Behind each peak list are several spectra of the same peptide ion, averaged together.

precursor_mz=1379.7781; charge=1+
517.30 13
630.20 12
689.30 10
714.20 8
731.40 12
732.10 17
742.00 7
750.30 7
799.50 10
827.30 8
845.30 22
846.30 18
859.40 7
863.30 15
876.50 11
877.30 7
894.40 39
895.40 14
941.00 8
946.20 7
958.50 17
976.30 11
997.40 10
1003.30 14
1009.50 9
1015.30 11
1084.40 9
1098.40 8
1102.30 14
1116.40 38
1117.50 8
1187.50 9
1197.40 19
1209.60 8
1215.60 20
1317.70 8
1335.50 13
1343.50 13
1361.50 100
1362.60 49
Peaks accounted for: [(517.30, "y5"), (630.20, "y6 +I"), (731.40, "y7 +T"), (894.40, "y8 +Y"), (1009.50, "y9 +D"), (1209.60, "y11 +VT"), (750.30, "b7"), (863.30, "b8 +I"), (976.30, "b9 +L"), (876.50, "y8-H2O"), (732.10, "b7-H2O"), (845.30, "b8-H2O"), (958.50, "b9-H2O"), (1015.30, "b10-H2O"), (1116.40, "b11-H2O"), (1215.60, "b12-H2O"), (1361.50, "parent-H2O"), (895.40, "y8 M+1"), (1117.50, "b11-H2O M+1")]
Putative IDs:
#1 IGVTDYTILGTVK, very high, 99%
Theoretical neutral mass: 1378.7708 Da
Protein: Isoleucine--tRNA ligase (ileS, P00956)
Position in protein: 285-297
Taxon: Escherichia coli
Order taken from the database: I1-G2, V3-T4, G10-K13

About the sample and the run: The sample was prepared from Escherichia coli. The data were collected using CID fragmentation. Fragment m/z values are accurate only to about 0.5.